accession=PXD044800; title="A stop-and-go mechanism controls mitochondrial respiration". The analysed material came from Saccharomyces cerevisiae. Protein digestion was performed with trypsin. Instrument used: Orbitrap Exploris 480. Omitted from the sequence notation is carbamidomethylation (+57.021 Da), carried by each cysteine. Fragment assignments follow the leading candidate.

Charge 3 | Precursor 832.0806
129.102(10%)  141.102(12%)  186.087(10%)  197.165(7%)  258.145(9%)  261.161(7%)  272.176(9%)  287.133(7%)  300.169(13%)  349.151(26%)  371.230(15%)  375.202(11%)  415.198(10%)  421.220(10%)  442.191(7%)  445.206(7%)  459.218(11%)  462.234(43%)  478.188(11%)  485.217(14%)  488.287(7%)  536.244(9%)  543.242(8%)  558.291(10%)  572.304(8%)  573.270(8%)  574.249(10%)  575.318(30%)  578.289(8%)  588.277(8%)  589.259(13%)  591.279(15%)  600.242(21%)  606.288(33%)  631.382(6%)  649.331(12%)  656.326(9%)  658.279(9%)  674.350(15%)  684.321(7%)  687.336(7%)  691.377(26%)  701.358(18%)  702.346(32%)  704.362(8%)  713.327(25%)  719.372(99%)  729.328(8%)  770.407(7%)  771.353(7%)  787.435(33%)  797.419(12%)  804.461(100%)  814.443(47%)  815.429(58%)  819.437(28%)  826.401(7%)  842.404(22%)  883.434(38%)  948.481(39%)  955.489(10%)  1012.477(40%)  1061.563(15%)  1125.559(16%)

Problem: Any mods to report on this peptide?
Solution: Yes. Mods: oxidation on M21.

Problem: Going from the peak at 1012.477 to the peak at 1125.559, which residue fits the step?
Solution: That is a gap of 113.082, so it matches leucine or isoleucine (L/I) (residue mass 113.084).

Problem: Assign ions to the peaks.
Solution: 485.217 -> y3 +YM[Oxidation]R; 600.242 -> y4 +D; 713.327 -> y5 +L; 826.401 -> y6 +L; 883.434 -> y7 +G; 1012.477 -> y8 +E; 1125.559 -> y9 +I; 300.169 -> b2 +LW; 415.198 -> b3 +D; 658.279 -> b5 +QD; 842.404 -> b7 +IA; 955.489 -> b8 +I; 421.220 -> y3-CH4SO; 536.244 -> y4-CH4SO; 649.331 -> y5-CH4SO; 819.437 -> y7-CH4SO; 948.481 -> y8-CH4SO; 1061.563 -> y9-CH4SO; 272.176 -> a2; 287.133 -> int TGQ

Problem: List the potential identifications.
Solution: {"LWDQDIAIAGTGQIEGLLDYM[Oxidation]R": 0.99}

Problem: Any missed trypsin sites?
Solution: None present.

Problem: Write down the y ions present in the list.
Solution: y3, y4, y5, y6, y7, y8 and y9.

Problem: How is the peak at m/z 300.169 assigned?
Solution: m/z 300.169 is b2: the first 2 residues (LW), charge 1+.